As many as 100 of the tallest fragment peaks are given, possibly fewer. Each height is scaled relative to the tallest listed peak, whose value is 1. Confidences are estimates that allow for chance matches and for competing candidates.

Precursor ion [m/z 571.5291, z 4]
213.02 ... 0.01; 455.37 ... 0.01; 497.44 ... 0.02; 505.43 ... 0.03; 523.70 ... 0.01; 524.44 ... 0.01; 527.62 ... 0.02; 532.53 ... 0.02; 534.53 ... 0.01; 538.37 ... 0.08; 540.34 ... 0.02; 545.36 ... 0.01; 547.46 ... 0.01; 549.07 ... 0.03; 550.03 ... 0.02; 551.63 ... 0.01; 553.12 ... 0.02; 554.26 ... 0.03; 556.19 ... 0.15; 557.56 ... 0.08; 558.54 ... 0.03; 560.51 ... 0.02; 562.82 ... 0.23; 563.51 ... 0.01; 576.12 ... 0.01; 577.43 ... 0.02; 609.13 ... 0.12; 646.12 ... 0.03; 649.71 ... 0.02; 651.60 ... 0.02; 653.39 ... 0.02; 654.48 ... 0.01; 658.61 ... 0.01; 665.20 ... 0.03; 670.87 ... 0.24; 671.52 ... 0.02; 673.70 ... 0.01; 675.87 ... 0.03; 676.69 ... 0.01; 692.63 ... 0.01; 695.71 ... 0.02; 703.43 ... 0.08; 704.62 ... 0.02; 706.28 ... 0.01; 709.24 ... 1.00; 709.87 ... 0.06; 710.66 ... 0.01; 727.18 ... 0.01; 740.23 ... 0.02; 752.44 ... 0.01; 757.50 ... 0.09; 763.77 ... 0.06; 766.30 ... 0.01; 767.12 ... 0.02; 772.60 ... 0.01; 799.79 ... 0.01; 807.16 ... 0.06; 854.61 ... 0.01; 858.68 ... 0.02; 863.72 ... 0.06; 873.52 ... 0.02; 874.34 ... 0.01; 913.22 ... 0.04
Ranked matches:
* GTDGQVLVYHDMLNYGVEHK[Label:13C(6)15N(2)] (prob. 99%)
Mods: a heavy SILAC label on K20; Chemical formula: C94[13C]6H151N25[15N]2O32S; Intensity explained: 60%; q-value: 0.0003; Protein's organism: Staphylococcus aureus
Peak annotations: 577.43 y5; 740.23 y6; 675.87 y11++; 757.50 y12++; 505.43 y12+++; 807.16 y13++; 538.37 y13+++; 863.72 y14++; 913.22 y15++; 609.13 y15+++; 670.87 y17+++; 709.24 y18+++; 653.39 b7-H2O; 703.43 y18-H2O+++ or y18-NH3+++; 654.48 b7-H2O M+1

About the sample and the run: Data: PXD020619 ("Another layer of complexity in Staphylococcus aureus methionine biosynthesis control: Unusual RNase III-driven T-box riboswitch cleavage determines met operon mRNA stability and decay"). Taxon: Staphylococcus aureus subsp. aureus str. Newman. Protease for the digest: trypsin. Fragmentation: CID. Expect fragment mass errors of up to 0.5 m/z.